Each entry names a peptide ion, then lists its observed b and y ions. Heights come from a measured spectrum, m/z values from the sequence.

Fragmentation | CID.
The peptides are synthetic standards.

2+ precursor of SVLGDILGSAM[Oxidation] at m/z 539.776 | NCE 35
166.053 10 y1
187.108 6 b2
237.090 8 y2
300.192 13 b3
324.122 9 y3
357.213 4 b4
381.144 73 y4
472.240 40 b5
494.228 100 y5
585.324 80 b6
607.312 54 y6
698.408 83 b7
722.339 3 y7
755.430 8 b8
779.360 21 y8
842.462 10 b9
892.444 9 y9
913.499 15 b10

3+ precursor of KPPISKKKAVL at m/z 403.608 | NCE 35
132.102 1 y1
226.155 1 b2
231.170 1 y2
262.166 1 b5^2
279.702 1 y5^2
302.207 1 y3
323.208 1 b3
326.213 1 b6^2
343.750 1 y6^2
387.266 1 y7^2
390.261 1 b7^2
430.302 1 y4
436.292 1 b4
443.808 1 y8^2
454.308 1 b8^2
489.827 1 b9^2
492.334 9 y9^2
523.324 1 b5
540.861 100 y10^2
558.397 2 y5
651.419 1 b6
686.492 1 y6
773.524 1 y7
779.514 1 b7
886.608 1 y8
907.609 1 b8
983.661 1 y9

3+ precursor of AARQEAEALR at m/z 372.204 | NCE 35
143.081 6 b2
150.095 1 b3^2
175.119 13 y1
180.124 2 y3^2
214.124 3 b4^2
244.645 4 y4^2
278.646 17 b5^2
280.164 8 y5^2
288.203 18 y2
299.183 6 b3
314.164 66 b6^2
344.685 2 y6^2
359.240 66 y3
378.685 19 b7^2
408.714 1 y7^2
414.204 15 b8^2
427.241 7 b4
470.746 11 b9^2
486.765 36 y8^2
488.283 100 y4
522.283 14 y9^2
556.284 18 b5
559.320 16 y5
627.321 12 b6
688.362 1 y6
756.363 2 b7
827.401 1 b8

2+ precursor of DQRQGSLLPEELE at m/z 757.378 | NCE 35
244.093 1 b2
261.145 2 y2
390.187 1 y3
393.199 1 b7^2
400.194 1 b3
498.267 1 b9^2
519.230 1 y4
528.253 2 b4
562.788 1 b10^2
585.274 2 b5
616.282 85 y5
627.310 9 b11^2
635.836 1 y11^2
672.306 3 b6
683.852 30 b12^2
729.367 26 y6
785.390 15 b7
842.451 2 y7
898.474 100 b8
929.483 1 y8
986.504 2 y9
995.527 2 b9
1114.563 1 y10
1124.569 3 b10
1253.612 4 b11
1270.664 1 y11
1366.696 1 b12
1398.722 1 y12

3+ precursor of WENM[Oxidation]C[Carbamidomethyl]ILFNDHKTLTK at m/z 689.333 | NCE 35
248.160 1 y2
316.129 9 b2
361.245 2 y3
364.227 7 y6^2
421.740 1 y7^2
430.172 2 b3
462.292 3 y4
478.762 2 y8^2
552.296 8 y9^2
577.208 10 b4
590.387 5 y5
608.838 10 y10^2
665.380 6 y11^2
727.446 3 y6
737.238 1 b5
745.395 16 y12^2
802.853 3 b12^2
818.913 14 y13^2
842.473 3 y7
850.322 4 b6
853.377 1 b13^2
875.934 100 y14^2
909.919 5 b14^2
940.456 28 y15^2
956.516 3 y8
960.443 10 b15^2
963.406 3 b7
1103.584 4 y9
1216.668 1 y10
1329.753 1 y11
1339.545 2 b10
1604.698 1 b12

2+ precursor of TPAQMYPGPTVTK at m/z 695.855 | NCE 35
199.108 3 b2
248.160 9 y2
270.145 38 b3
347.229 6 y3
350.205 1 y7^2
398.203 46 b4
431.737 3 y8^2
448.277 1 y4
497.257 2 y9^2
529.244 24 b5
545.329 15 y5
561.287 5 y10^2
596.805 5 y11^2
602.351 17 y6
645.332 41 y12^2
699.404 15 y7
789.360 4 b7
846.381 5 b8
862.467 97 y8
943.434 2 b9
993.507 100 y9
1044.482 3 b10
1121.566 47 y10
1143.550 13 b11
1192.603 19 y11
1244.598 9 b12
1289.656 1 y12

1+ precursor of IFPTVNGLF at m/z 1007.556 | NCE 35
358.213 1 b3
450.235 2 y4
459.260 1 b4
549.303 2 y5
558.329 5 b5
650.351 1 y6
672.372 6 b6
729.393 13 b7
747.404 100 y7
842.477 35 b8
894.472 3 y8

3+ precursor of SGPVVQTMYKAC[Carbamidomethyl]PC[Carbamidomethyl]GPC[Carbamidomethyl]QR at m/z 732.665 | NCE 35
232.108 1 y3^2
242.114 2 b3
280.634 1 y4^2
303.178 1 y2
309.145 1 y5^2
341.182 7 b4
389.160 1 y6^2
437.687 17 y7^2
440.250 16 b5
463.208 1 y3
517.702 5 y8^2
546.281 1 b10^2
553.220 1 y9^2
560.261 3 y4
568.309 5 b6
581.800 2 b11^2
617.268 14 y10^2
617.282 14 y5
661.815 17 b12^2
669.357 5 b7
698.800 20 y11^2
710.342 2 b13^2
764.320 20 y12^2
777.313 2 y6
790.357 3 b14^2
800.397 3 b8
814.844 45 y13^2
818.868 2 b15^2
867.394 1 b16^2
874.366 34 y7
878.873 100 y14^2
928.407 63 y15^2
947.409 1 b17^2
963.460 4 b9
977.941 8 y16^2
1011.439 2 b18^2
1034.396 3 y8
1054.979 1 y18^2
1091.555 2 b10
1105.434 1 y9
1162.593 4 b11
1233.529 1 y10
1322.623 5 b12
1396.592 1 y11
1419.676 1 b13
1579.707 1 b14

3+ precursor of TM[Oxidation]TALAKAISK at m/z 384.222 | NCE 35
147.113 2 y1
174.118 1 y3^2
209.637 1 y4^2
234.145 3 y2
249.090 7 b2
273.684 2 y5^2
309.203 3 y6^2
347.229 2 y3
350.138 1 b3
365.745 10 y7^2
367.199 1 b7^2
401.263 5 y8^2
402.718 2 b8^2
418.266 10 y4
421.175 1 b4
451.787 100 y9^2
459.260 1 b9^2
502.776 2 b10^2
525.305 19 y10^2
534.259 1 b5
546.361 3 y5
605.296 1 b6
617.398 3 y6
730.482 2 y7
733.391 1 b7
801.519 1 y8
804.428 1 b8
902.567 1 y9
917.512 1 b9

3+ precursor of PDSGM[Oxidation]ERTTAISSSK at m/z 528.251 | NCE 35
204.608 1 y4^2
213.087 8 b2
234.145 1 y2
261.150 1 y5^2
300.119 2 b3
321.177 1 y3
347.193 1 y7^2
357.140 1 b4
395.163 1 b7^2
397.716 1 y8^2
408.209 4 y4
445.687 1 b8^2
475.767 4 y9^2
496.211 3 b9^2
504.176 3 b5
521.293 5 y5
531.730 1 b10^2
540.288 2 y10^2
588.272 2 b11^2
592.330 6 y6
613.806 2 y11^2
631.788 1 b12^2
633.218 1 b6
642.317 12 y12^2
675.304 1 b13^2
685.833 100 y13^2
693.378 2 y7
718.820 1 b14^2
743.346 75 y14^2
789.320 1 b7
794.425 1 y8
890.367 1 b8
950.527 1 y9
991.415 1 b9
1062.452 1 b10
1079.569 1 y10
1175.536 1 b11

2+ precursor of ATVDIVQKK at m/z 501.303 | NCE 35
147.113 2 y1
173.092 14 b2
272.160 1 b3
275.208 9 y2
308.213 7 y5^2
365.727 8 y6^2
387.187 22 b4
403.266 11 y3
415.261 100 y7^2
428.250 3 b8^2
465.785 44 y8^2
502.335 1 y4
599.340 5 b6
615.419 40 y5
727.398 3 b7
730.446 68 y6
829.514 36 y7
855.493 5 b8
930.562 1 y8

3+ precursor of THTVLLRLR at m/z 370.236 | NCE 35
120.061 1 b2^2
175.119 2 y1
239.114 24 b2
276.661 1 b5^2
279.198 1 y4^2
288.203 1 y2
333.203 1 b6^2
335.740 2 y5^2
340.162 2 b3
385.274 10 y6^2
411.253 1 b7^2
435.798 100 y7^2
439.230 1 b4
467.795 2 b8^2
504.327 5 y8^2
552.314 1 b5
557.388 1 y4
665.398 1 b6
670.472 1 y5